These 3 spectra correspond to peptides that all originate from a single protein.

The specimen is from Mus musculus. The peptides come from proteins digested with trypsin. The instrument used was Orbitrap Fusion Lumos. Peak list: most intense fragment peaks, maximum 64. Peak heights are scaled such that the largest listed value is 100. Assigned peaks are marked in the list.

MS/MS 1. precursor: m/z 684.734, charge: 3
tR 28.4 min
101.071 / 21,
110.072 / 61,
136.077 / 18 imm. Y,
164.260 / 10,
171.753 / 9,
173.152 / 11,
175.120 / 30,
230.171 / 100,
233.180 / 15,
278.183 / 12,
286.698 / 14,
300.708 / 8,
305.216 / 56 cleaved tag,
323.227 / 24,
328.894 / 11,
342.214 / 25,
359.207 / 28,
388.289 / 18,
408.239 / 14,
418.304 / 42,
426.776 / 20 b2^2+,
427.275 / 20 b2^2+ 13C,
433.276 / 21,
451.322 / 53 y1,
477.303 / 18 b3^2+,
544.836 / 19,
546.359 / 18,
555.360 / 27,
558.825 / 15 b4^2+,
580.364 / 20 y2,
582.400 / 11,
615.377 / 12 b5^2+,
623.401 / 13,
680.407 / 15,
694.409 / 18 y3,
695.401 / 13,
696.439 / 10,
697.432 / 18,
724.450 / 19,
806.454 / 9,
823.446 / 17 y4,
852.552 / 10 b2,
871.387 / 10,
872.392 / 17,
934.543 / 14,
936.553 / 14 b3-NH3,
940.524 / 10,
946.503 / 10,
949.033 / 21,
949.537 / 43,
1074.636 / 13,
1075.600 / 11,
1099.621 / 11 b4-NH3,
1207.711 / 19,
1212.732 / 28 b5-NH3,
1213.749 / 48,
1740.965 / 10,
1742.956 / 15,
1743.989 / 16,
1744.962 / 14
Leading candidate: (+304.21)-K(+304.21)DTYLENEK(+304.21) (0.99)

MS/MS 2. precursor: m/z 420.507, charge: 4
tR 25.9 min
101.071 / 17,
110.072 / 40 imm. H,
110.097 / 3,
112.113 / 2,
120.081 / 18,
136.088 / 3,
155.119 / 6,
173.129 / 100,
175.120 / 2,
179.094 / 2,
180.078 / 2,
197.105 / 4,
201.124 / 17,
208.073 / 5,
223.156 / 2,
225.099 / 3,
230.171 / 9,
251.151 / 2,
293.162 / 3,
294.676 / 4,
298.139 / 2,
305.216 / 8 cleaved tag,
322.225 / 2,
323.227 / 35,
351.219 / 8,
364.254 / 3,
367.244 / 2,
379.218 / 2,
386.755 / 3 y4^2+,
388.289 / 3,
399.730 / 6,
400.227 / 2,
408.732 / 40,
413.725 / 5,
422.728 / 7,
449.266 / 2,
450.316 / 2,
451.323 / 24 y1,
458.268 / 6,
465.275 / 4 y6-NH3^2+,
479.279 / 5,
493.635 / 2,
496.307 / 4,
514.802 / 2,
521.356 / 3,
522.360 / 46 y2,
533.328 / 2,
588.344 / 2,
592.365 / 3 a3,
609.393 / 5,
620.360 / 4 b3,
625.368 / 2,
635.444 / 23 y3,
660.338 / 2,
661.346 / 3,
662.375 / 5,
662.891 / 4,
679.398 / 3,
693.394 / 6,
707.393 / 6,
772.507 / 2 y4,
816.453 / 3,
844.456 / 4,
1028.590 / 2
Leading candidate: (+304.21)-TVDLSSHLAK(+304.21) (0.95)

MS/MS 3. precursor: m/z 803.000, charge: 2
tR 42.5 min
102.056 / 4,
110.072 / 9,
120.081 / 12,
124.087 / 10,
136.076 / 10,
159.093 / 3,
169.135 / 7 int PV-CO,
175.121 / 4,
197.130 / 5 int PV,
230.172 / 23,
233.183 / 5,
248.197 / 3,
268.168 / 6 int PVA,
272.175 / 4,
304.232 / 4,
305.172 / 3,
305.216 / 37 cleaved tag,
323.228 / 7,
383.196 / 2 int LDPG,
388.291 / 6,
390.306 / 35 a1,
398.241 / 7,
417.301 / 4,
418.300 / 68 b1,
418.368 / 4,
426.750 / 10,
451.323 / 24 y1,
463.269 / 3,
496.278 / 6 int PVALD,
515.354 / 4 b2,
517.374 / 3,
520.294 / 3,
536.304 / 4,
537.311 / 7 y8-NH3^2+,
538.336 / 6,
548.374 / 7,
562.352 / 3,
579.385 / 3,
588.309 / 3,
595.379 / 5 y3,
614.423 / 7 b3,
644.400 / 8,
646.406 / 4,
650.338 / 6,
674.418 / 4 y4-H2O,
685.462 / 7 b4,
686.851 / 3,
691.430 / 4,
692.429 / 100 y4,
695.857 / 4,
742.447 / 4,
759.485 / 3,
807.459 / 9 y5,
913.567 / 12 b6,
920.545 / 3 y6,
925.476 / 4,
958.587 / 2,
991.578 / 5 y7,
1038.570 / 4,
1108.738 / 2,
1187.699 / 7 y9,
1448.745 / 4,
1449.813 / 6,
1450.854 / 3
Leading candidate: (+304.21)-LPVALDPGSK(+304.21) (0.99)

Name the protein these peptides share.
Dolichyl-diphosphooligosaccharide--protein glycosyltransferase subunit 1 (Rpn1, Q91YQ5).

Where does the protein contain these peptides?
TVDLSSHLAK (40-49), LPVALDPGSK (118-127), KDTYLENEK (580-588).

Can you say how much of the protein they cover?
They account for 29 of the protein's 608 residues (5%).